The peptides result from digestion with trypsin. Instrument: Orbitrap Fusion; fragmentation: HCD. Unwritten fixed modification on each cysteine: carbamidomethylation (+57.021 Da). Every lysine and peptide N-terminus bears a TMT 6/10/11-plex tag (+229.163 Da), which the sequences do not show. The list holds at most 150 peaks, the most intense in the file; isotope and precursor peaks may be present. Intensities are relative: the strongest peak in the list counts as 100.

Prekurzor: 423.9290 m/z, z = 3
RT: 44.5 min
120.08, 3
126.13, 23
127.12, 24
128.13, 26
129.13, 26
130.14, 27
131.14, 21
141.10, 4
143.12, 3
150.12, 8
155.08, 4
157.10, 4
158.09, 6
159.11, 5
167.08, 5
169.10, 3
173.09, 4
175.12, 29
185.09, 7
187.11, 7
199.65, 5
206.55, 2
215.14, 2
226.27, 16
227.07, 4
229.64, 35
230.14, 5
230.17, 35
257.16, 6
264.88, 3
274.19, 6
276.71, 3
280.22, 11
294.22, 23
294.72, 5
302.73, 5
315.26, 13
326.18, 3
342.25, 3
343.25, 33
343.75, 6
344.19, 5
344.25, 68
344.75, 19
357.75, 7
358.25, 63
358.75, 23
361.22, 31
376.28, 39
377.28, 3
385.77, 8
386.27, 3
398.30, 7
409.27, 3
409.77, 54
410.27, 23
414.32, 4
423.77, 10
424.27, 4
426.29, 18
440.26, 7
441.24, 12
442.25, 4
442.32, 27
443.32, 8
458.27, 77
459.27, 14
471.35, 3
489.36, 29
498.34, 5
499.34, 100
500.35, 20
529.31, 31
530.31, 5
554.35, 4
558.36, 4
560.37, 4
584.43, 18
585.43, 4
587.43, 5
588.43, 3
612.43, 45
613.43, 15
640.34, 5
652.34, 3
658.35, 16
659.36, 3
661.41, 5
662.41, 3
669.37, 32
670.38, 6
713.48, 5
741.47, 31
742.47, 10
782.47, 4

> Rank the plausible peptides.
1. LVGLEAPSVR (prob. 0.99)

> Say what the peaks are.
b3 499.34, y4 458.27, b4 612.43, tag ion 230.17, y4²⁺ 229.64, b1 343.25, b5 741.47, y3 361.22, y5 529.31, y1 175.12, reporter 130.14, b2 442.32, reporter 128.13, reporter 129.13, reporter 127.12, reporter 126.13, reporter 131.14, b3 M+1 500.35, a4 584.43, y6 658.35, b4 M+1 613.43, y4 M+1 459.27, a1 315.26, y4-NH3 441.24, b5 M+1 742.47, b2 M+1 443.32, internal-PS 185.09, y4-H2O 440.26, internal-SV 187.11, y2 274.19, y2-NH3 257.16, y1-NH3 158.09, y5 M+1 530.31, a5 713.48, y6-H2O 640.34, y4²⁺ M+1 230.14, y3-NH3 344.19, internal-SV-CO 159.11, internal-PS-H2O 167.08, y4-NH3 M+1 442.25, internal-AP-CO 141.10, a4 M+1 585.43, internal-VG 157.10, a2 414.32, a3 471.35, y6 M+1 659.36, internal-AP 169.10

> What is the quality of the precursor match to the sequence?
The deviation from the calculated m/z of 423.9291 is -0.3 ppm.